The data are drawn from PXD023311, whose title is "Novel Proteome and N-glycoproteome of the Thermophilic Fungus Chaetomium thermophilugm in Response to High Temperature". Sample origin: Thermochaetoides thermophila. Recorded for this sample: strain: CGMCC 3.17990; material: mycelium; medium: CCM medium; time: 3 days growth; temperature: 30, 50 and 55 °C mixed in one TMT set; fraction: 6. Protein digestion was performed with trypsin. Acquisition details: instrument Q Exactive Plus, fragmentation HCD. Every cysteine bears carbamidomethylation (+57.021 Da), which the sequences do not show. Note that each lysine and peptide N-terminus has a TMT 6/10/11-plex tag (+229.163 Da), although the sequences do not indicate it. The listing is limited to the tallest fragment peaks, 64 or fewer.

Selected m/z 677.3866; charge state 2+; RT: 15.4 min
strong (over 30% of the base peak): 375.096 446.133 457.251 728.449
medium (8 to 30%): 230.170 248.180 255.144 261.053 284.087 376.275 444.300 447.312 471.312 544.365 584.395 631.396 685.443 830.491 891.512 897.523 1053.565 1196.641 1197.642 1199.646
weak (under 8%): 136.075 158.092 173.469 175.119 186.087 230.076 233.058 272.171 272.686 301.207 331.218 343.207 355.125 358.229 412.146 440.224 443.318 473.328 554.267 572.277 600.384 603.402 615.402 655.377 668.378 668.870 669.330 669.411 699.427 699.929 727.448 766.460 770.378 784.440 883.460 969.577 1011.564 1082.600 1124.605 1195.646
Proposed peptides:
* AGIITPN(+0.98)NAPR, probability 99%
Chemical formula: C56[13C]4H101N16[15N]O18; Precursor mass error: -2.1 ppm; Matched intensity: 36%; Cleavages seen: 10 of 10; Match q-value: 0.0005; Measured neutral mass: 1352.759 Da; Order not fixed by the main ion series: none
Fragment ions: 175.119 = y1 +R, 272.171 = y2 +P, 343.207 = y3 +A, 457.251 = y4 +N, 572.277 = y5 +N(+0.98), 669.330 = y6 +P, 770.378 = y7 +T, 883.460 = y8 +I, 1053.565 = y10 +GI, 301.207 = b1 +A, 358.229 = b2 +G, 471.312 = b3 +I, 584.395 = b4 +I, 685.443 = b5 +T, 897.523 = b7 +PN(+0.98), 1011.564 = b8 +N, 1082.600 = b9 +A, 158.092 = y1-NH3, 255.144 = y2-NH3, 440.224 = y4-NH3, 443.318 = a3, 668.378 = p-H2O^2, 668.870 = p-NH3^2, 230.170 = cleaved tag